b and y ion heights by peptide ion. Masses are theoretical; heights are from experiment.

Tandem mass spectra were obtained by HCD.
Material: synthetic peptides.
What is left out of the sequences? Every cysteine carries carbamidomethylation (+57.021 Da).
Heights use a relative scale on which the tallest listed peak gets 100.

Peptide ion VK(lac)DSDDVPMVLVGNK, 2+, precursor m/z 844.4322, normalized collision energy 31
147.113 ... 21 [y1],
261.156 ... 12 [y2],
300.192 ... 100 [b2],
318.177 ... 73 [y3],
415.219 ... 36 [b3],
417.246 ... 52 [y4],
502.251 ... 2 [b4],
530.330 ... 43 [y5],
536.297 ... 5 [y10^2],
617.278 ... 10 [b5],
629.398 ... 17 [y6],
636.313 ... 11 [b11^2],
714.358 ... 2 [b13^2],
732.305 ... 13 [b6],
760.439 ... 2 [y7],
771.379 ... 3 [b14^2],
831.373 ... 7 [b7],
857.491 ... 94 [y8],
928.426 ... 3 [b8],
956.560 ... 16 [y9],
1071.587 ... 16 [y10],
1158.535 ... 5 [b10],
1186.614 ... 6 [y11],
1273.646 ... 12 [y12],
1370.687 ... 10 [b12],
1388.673 ... 47 [y13],
1427.709 ... 1 [b13],
1588.789 ... 1 [y14]

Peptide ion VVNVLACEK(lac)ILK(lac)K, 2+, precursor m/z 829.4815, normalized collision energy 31
147.113 ... 25 [y1],
199.144 ... 42 [b2],
313.187 ... 100 [b3],
347.229 ... 34 [y2],
412.255 ... 46 [b4],
460.313 ... 36 [y3],
525.340 ... 7 [b5],
573.397 ... 9 [y4],
596.377 ... 4 [b6],
623.857 ... 3 [y9^2],
773.513 ... 13 [y5],
779.947 ... 1 [y12^2],
902.556 ... 4 [y6],
1198.650 ... 1 [b10],
1246.708 ... 1 [y9],
1511.850 ... 1 [b12]

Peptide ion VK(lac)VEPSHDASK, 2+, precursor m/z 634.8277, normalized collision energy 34
147.113 ... 9 [y1],
234.145 ... 8 [y2],
300.192 ... 100 [b2],
305.182 ... 8 [y3],
399.260 ... 24 [b3],
420.209 ... 11 [y4],
557.268 ... 10 [y5],
585.293 ... 18 [y10^2],
644.300 ... 7 [y6],
741.353 ... 99 [y7],
870.395 ... 38 [y8],
969.464 ... 83 [y9],
1169.580 ... 5 [y10]

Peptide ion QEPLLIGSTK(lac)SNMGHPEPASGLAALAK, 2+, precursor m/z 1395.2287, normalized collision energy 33
147.113 ... 29 [y1],
218.150 ... 26 [y2],
331.234 ... 28 [y3],
402.271 ... 30 [y4],
473.308 ... 25 [y5],
586.392 ... 20 [y6],
730.446 ... 20 [y8],
898.536 ... 46 [y10],
1124.631 ... 100 [y12]

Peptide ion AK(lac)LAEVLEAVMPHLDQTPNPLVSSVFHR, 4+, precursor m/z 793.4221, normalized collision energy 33
175.119 ... 35 [y1],
272.160 ... 100 [b2],
385.245 ... 47 [b3],
456.282 ... 10 [b4],
463.763 ... 7 [b8^2],
521.296 ... 22 [y9^2],
585.324 ... 13 [b5],
626.844 ... 9 [y11^2],
645.347 ... 13 [y5],
684.393 ... 10 [b6],
732.379 ... 74 [y6],
831.447 ... 82 [y7],
944.531 ... 11 [y8],
972.508 ... 34 [y17^2],
1038.028 ... 8 [y18^2],
1041.584 ... 60 [y9],
1087.562 ... 12 [y19^2],
1123.081 ... 17 [y20^2],
1155.627 ... 7 [y10],
1187.602 ... 24 [y21^2],
1252.680 ... 25 [y11],
1353.727 ... 8 [y12],
1596.813 ... 7 [y14]